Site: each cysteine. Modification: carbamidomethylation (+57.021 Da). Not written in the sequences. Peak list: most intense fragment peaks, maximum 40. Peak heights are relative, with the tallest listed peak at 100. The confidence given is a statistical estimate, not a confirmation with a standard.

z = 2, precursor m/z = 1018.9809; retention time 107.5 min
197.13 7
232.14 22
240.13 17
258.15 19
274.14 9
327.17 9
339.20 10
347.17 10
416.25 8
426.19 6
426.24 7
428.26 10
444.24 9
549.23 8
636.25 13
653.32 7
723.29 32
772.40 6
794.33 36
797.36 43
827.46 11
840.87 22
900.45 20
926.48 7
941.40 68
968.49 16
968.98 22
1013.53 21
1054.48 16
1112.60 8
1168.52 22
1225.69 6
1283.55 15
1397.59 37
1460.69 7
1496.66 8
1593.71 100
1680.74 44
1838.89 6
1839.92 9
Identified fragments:
232.14,y2 +GR
347.17,y3 +D
549.23,y5 +SD
636.25,y6 +S
723.29,y7 +S
794.33,y8 +A
941.40,y9 +F
1054.48,y10 +I
1168.52,y11 +N
1283.55,y12 +D
1397.59,y13 +N
1496.66,y14 +V
1593.71,y15 +P
797.36,y15 2+
1680.74,y16 +S
840.87,y16 2+
258.15,b3 +GLS
444.24,b5 +VS
240.13,b3-H2O
339.20,b4-H2O
426.24,b5-H2O
416.25,a5
197.13,int(PV)
274.14,int(SVS)
653.32,int(PVNDNI)
Best hit: GLSVSPVNDNIFASSSDDGR (confidence 99%)
Modified residues: none; Calculated mass: 2035.9447 Da; Mass error: +1.3 ppm; Matched intensity: 78%; Bonds covered: 15 of 19; From protein: DDB1- and CUL4-associated factor 5 (DCAF5, Q96JK2); Protein positions: 147-166; Species: Homo sapiens

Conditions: The specimen is from Homo sapiens. Experimental condition: run type: fraction series; material: cell lysate tryptic digest; method: 2D SCX-RP UHPLC-MS/MS, long gradients; fraction: SCX 10 mM salt step. The peptide ions were fragmented by HCD.